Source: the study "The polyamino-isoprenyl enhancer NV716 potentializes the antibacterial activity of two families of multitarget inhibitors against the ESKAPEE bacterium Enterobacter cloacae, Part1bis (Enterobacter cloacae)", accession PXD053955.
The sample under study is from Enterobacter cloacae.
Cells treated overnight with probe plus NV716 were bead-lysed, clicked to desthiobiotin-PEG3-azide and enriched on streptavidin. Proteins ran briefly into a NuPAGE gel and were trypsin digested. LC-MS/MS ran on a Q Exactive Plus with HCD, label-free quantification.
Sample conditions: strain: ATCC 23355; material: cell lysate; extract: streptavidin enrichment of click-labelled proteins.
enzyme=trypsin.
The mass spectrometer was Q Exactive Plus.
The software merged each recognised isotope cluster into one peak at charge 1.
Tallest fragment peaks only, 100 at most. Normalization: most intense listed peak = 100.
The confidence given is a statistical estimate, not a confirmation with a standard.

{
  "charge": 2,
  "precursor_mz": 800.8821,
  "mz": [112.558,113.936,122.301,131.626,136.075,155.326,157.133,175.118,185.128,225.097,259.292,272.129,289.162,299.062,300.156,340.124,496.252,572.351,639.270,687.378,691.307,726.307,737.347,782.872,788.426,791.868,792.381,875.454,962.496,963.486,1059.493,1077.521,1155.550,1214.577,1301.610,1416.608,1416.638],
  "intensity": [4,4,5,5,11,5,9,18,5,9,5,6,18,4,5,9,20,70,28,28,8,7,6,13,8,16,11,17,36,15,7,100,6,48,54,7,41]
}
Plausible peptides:
- AIDSHDSSTN[Deamidated]GLINR [very high, 99%]
Calculated mass: 1599.7489 Da
Precursor error: +0.5 ppm
Explained intensity: 80%
Bond coverage: 11 of 14
Explained peaks:
- 157.133: a2
- 175.118: y1
- 185.128: b2
- 225.097: internal SH
- 289.162: y2
- 300.156: b3
- 340.124: internal DSH
- 572.351: y5
- 639.270: b6
- 687.378: y6
- 726.307: b7
- 788.426: y7
- 791.868: parent-H2O++
- 875.454: y8
- 962.496: y9
- 1059.493: y10-H2O
- 1077.521: y10
- 1214.577: y11
- 1301.610: y12
- 1416.638: y13